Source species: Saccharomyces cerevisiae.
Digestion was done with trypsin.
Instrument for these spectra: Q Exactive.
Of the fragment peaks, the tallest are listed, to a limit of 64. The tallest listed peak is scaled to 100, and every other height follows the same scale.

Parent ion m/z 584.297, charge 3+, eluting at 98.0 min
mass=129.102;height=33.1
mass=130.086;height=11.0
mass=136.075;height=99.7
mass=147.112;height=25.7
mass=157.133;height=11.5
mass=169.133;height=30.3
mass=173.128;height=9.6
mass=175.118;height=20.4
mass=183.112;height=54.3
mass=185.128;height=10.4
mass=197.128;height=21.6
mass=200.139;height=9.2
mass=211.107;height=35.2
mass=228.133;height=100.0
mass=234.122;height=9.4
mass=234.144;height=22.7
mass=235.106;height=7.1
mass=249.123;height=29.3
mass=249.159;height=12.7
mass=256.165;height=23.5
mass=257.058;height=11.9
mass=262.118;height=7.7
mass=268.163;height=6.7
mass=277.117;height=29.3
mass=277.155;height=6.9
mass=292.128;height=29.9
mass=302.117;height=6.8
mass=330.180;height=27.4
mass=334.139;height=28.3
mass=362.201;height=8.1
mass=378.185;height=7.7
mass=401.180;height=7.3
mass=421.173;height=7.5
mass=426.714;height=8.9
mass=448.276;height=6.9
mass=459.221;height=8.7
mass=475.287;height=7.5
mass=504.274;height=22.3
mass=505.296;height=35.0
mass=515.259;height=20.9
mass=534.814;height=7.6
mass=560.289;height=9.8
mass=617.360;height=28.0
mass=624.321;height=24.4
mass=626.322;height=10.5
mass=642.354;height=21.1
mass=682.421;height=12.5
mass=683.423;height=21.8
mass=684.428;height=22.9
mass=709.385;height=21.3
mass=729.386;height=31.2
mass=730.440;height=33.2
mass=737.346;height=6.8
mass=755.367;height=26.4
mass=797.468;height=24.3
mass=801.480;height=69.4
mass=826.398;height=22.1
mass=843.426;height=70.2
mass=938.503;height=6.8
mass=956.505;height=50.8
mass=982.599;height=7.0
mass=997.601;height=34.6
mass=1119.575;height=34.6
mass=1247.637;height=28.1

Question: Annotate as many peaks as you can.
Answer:
129.102 → y1-H2O
130.086 → y1-NH3
136.075 → immonium Y
147.112 → y1
200.139 → a2
211.107 → b2-NH3
228.133 → b2
234.122 → internal-NF-CO
234.144 → y2
235.106 → internal-AY
249.123 → internal-FE-CO
249.159 → internal-YI-CO
262.118 → internal-NF
277.117 → internal-FE
277.155 → internal-YI
292.128 → internal-GAY
334.139 → internal-FEG
421.173 → internal-EGAY
448.276 → y4
505.296 → y5
560.289 → y10++
624.321 → y12++
642.354 → y6
729.386 → y7
826.398 → y8-NH3
843.426 → y8
938.503 → y9-H2O
956.505 → y9
1119.575 → y10
1247.637 → y12

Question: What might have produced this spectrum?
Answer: LNFEGAYINSHGTLSK - very strong
Probably co-isolated: DREPKEPVALIETVR (3+, m/z 584.66): y1 175.118, y4 504.274, y5 617.360, b5 626.322, y6 730.440, b6 755.367, y7 801.480, y9 997.601